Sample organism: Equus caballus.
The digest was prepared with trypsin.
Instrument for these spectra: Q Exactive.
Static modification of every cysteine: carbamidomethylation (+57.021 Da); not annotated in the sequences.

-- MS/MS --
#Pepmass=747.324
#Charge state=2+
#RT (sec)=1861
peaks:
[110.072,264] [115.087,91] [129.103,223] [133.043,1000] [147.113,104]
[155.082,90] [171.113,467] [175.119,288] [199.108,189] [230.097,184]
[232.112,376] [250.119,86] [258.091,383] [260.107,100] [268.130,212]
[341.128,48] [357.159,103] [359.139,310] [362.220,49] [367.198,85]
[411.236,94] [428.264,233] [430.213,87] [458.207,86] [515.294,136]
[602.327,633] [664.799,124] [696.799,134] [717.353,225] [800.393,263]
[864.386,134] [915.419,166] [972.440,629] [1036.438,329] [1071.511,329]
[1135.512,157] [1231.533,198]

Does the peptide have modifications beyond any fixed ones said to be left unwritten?
Yes. What should be reported: oxidation on M7.

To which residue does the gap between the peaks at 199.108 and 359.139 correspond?
The two peaks differ by 160.031; this matches cysteine (C) with carbamidomethylation, residue mass 160.031.

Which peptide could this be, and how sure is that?
TPCVGDM[+15.9949]DSSPGVR (prob. 99%)

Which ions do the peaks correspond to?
{"y1": 175.119, "y4": 428.264, "y5": 515.294, "y6": 602.327, "y7": 717.353, "y8": 864.386, "y10": 1036.438, "y11": 1135.512, "y13++": 696.799, "b2": 199.108, "b3": 359.139, "b4": 458.207, "y4-NH3": 411.236, "y8-CH4SO": 800.393, "y9-CH4SO": 915.419, "y10-CH4SO": 972.440, "y11-CH4SO": 1071.511, "y12-CH4SO": 1231.533, "y13-CH4SO++": 664.799, "b3-H2O": 341.128, "a2": 171.113, "a4": 430.213, "internal-PG": 155.082, "internal-PC-CO": 230.097, "internal-CV-CO": 232.112, "internal-PC": 258.091, "internal-CV": 260.107, "internal-PCV": 357.159, "Imm-C(cam)": 133.043}

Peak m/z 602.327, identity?
That peak, m/z 602.327, is y6: the last 6 residues (SSPGVR), charge 1+.

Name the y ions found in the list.
y1, y4, y5, y6, y7, y8, y10, y11 and y13.

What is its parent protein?
Aggrecan core protein (ACAN, F7C3C6), residues 549 to 562.

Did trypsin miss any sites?
There are none.